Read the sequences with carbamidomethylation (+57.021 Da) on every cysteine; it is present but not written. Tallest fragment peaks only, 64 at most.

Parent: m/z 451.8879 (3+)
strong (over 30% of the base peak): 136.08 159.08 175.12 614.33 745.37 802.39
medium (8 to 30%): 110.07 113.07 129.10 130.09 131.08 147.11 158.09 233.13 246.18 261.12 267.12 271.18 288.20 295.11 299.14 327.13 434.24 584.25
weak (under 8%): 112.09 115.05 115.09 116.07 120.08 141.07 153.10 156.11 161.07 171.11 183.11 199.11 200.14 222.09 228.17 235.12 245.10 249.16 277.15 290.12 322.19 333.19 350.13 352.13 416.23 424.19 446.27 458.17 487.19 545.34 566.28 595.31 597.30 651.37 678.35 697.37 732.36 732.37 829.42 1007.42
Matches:
1) TPYYPHSFDVK, probability 0.99
Elemental formula: C65H88N14O18; Calculated monoisotopic mass: 1352.6401 Da; Bond coverage: 6 of 10; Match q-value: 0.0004; Precursor neutral mass: 1352.642 Da; Residues the ladder does not order: T1-P2, S7-D9
Peaks accounted for:
immonium H 110.07
immonium F 120.08
y1-H2O 129.10
y1-NH3 130.09
immonium Y 136.08
y1 147.11
a2 171.11
b2 199.11
y2-H2O 228.17
y2 246.18
y5 595.31
y6 732.37
y7 829.42

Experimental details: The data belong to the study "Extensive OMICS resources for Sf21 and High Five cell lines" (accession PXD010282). The study's record names Spodoptera frugiperda and Trichoplusia ni. Experimental condition: strain: Sf21; material: cells; extract: tryptic peptides, high pH reversed-phase prefractionated; method: MaxQuant Andromeda peak list, HCD FTMS. Cleaved with trypsin. The software merged each recognised isotope cluster into one peak at charge 1.